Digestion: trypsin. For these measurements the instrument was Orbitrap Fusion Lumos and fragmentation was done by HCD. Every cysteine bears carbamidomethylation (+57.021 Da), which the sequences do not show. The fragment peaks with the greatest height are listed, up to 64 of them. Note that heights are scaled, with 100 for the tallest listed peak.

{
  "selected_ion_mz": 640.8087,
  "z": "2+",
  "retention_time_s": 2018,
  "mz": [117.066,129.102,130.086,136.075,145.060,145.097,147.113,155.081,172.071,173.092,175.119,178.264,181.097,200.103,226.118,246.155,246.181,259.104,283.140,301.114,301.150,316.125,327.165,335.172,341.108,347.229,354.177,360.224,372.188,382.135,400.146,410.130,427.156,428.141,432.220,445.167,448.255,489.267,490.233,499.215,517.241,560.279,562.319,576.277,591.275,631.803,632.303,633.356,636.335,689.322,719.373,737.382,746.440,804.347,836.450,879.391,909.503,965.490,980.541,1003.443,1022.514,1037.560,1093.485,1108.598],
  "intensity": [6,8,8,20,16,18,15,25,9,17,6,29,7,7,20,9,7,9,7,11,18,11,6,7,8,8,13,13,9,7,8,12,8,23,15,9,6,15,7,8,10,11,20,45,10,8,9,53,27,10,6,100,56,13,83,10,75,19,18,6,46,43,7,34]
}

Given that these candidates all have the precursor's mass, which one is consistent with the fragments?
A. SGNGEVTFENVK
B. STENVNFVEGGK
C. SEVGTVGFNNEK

Answer: A (SGNGEVTFENVK). For the b and y ions, the match counts are 13 for A, 3 for B and 1 for C.

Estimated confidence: 0.99
Peak identities: 147.113: y_1, 246.181: y_2, 360.224: y_3, 489.267: y_4, 636.335: y_5, 737.382: y_6, 836.450: y_7, 965.490: y_8, 1022.514: y_9, 145.060: b_2, 259.104: b_3, 316.125: b_4, 445.167: b_5, 129.102: y_1-H2O, 130.086: y_1-NH3, 719.373: y_6-H2O, 427.156: b_5-H2O, 428.141: b_5-NH3, 117.066: a_2, 631.803: precursor-H2O++, 301.114: internal NGE, 490.233: internal FENV, 632.303: precursor-H2O++ M+1
Likely interfering peptide: ATAGAYIASQTVK, charge 2, m/z 640.84; its peaks: 173.092: b_2, 301.150: b_4, 347.229: y_3, 372.188: b_5, 562.319: y_5, 633.356: y_6, 746.440: y_7, 909.503: y_8, 980.541: y_9, 1037.560: y_10, 1108.598: y_11